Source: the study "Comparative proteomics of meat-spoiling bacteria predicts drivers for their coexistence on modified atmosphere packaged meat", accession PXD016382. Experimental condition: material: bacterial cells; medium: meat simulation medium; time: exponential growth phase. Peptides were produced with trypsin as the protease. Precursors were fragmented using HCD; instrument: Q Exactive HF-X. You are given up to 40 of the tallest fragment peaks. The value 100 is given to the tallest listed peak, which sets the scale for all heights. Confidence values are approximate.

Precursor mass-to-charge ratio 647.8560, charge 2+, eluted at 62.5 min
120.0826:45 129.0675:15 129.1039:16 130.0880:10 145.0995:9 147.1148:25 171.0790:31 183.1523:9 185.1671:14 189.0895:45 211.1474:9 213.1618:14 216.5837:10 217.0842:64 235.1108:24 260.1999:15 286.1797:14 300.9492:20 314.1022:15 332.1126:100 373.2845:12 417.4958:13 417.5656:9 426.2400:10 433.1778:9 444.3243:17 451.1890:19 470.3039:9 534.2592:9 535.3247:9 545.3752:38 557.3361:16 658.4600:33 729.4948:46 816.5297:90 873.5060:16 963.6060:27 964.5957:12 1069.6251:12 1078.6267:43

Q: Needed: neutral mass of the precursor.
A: Computed: 1293.697 Da. Method: (m/z − 1.00728) × 2.

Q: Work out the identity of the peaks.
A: {"y1 +K": 147.1148, "y2 +L": 260.1999, "y3 +L": 373.2845, "y4 +A": 444.3243, "y5 +T": 545.3752, "y6 +I": 658.4600, "y7 +A": 729.4948, "y8 +S": 816.5297, "y9 +F": 963.6060, "y10 +N(+0.98)": 1078.6267, "b2 +TD": 217.0842, "b3 +N(+0.98)": 332.1126, "y1-H2O": 129.1039, "y1-NH3": 130.0880, "b3-H2O": 314.1022, "a2": 189.0895, "internal-FS": 235.1108, "internal-AIT": 286.1797, "imm(F)": 120.0826}

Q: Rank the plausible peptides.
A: TDN(+0.98)FSAITALLK
Estimated probability: 99%

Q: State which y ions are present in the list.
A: y1, y2, y3, y4, y5, y6, y7, y8, y9 and y10.